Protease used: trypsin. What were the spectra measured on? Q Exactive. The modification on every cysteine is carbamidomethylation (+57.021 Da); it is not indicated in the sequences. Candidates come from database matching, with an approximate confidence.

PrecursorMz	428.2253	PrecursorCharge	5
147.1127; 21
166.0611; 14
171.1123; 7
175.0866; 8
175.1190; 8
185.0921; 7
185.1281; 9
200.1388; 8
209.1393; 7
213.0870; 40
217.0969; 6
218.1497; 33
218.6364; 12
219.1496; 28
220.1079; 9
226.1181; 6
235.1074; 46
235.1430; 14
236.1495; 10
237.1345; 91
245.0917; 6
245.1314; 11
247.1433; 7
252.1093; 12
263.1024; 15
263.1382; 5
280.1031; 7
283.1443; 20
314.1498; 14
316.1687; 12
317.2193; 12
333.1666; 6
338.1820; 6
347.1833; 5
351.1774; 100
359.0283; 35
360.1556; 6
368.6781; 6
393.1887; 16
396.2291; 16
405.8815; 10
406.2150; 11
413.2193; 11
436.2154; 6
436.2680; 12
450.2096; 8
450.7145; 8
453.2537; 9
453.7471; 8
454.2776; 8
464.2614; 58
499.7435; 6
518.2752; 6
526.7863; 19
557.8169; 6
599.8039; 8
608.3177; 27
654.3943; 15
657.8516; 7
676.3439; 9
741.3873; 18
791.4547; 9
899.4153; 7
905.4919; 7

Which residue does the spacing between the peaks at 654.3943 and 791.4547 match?
With a residue mass of 137.0589, histidine (H) matches the gap of 137.0604.

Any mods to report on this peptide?
No.

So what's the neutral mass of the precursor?
Neutral mass: 2136.090 Da; formula: (m/z − 1.00728) × 5.

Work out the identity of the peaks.
147.1127: y1, 218.1497: y2, 317.2193: y3, 454.2776: y4, 654.3943: y6, 791.4547: y7, 396.2291: y7 2+, 905.4919: y8, 453.2537: y8 2+, 526.7863: y9 2+, 608.3177: y10 2+, 405.8815: y10 3+, 657.8516: y11 2+, 237.1345: b2, 351.1774: b3, 464.2614: b4, 676.3439: b6, 200.1388: y2-H2O, 436.2680: y4-H2O, 518.2752: y9-NH3 2+, 599.8039: y10-NH3 2+, 333.1666: b3-H2O, 209.1393: a2, 171.1123: internal VA, 185.0921: internal PD-CO, 213.0870: internal PD, 219.1496: internal FV-CO, 235.1074: internal DF-CO, 235.1430: internal VY-CO, 247.1433: internal FV, 252.1093: internal HN, 263.1024: internal DF, 263.1382: internal VY, 338.1820: internal HSI, 360.1556: internal PDF, 406.2150: y10 3+ 13C

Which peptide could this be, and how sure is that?
VHNLPDFVYFNHSIHVAK [99%]

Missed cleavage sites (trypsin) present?
Zero.